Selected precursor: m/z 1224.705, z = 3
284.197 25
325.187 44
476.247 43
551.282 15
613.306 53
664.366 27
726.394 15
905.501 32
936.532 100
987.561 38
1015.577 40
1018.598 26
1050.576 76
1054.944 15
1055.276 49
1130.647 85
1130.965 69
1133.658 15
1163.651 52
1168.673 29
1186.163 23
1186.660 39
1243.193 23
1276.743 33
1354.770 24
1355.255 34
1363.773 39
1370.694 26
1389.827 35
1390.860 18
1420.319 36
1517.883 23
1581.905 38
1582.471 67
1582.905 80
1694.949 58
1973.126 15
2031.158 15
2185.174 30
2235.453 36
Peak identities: y10 (936.532); y11 (1050.576); y33^2 (1694.949); y7 (613.306); y12 (1163.651); int PNI (325.187); y6 (476.247); y21^2 (1015.577); y24^2 iso1 (1186.660); y31^2 (1581.905); y14 (1389.827); y13 (1276.743); int PEPNIL (664.366); b3 (284.197); y27-NH3^2 (1354.770); y24^2 (1186.163); y15 (1517.883); y20 (1973.126); y8 (726.394); int PEPNI (551.282)
Top candidate: GLLPEPNILQLLNNLGPSASLQLLLNPLLHGSAGGK
Match confidence: probable, 90%
Mods: none | Elemental formula: C166H279N45O48 | Calculated monoisotopic mass: 3671.0774 Da | Matched intensity: 51% | Bond coverage: 14 of 35 | Species: Homo sapiens

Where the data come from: Taxon: Homo sapiens. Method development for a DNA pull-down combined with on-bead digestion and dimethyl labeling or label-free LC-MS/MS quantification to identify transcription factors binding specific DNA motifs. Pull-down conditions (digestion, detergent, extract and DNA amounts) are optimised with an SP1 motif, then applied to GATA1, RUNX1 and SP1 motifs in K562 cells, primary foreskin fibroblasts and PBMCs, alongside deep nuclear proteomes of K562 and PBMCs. Sample conditions: treatment: SP1 motif DNA; method: label-free; digestion: trypsin and LysC. The proteins underwent trypsin digestion. Fragmentation = HCD.